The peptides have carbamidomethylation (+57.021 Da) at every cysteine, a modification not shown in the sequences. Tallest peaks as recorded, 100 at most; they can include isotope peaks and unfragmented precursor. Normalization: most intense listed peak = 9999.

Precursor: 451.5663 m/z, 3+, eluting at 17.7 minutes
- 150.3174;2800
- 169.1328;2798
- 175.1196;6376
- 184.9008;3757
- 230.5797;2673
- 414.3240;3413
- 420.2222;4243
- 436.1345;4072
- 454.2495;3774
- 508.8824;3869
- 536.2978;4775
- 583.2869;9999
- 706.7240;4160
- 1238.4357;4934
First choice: RHLEPHYSASR
Chance of being right: 0.90
Other candidates: none in contention
Mods: none; Calculated mass: 1351.6745 Da; Cleavages seen: 4 of 10; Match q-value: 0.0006; Organism: Madurella mycetomatis; Order taken from the database: R1-E4, P5-H6, S8-S10
Identified fragments:
- y5, 583.2869
- y1, 175.1196
- b4, 536.2978
- y4, 420.2222

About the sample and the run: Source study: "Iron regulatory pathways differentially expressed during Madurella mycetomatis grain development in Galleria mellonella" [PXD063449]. Species sampled: Madurella mycetomatis. Sample conditions: strain: MM55; material: mycelia; treatment: iron limitation; time: 7 days; medium: iron-deplete yeast nitrogen base with glucose and glutamine, pH 6.5; extract: SDS lysate, FASP tryptic digest. Enzyme used for proteolysis: trypsin. Mass spectrometer Q Exactive, fragmentation HCD.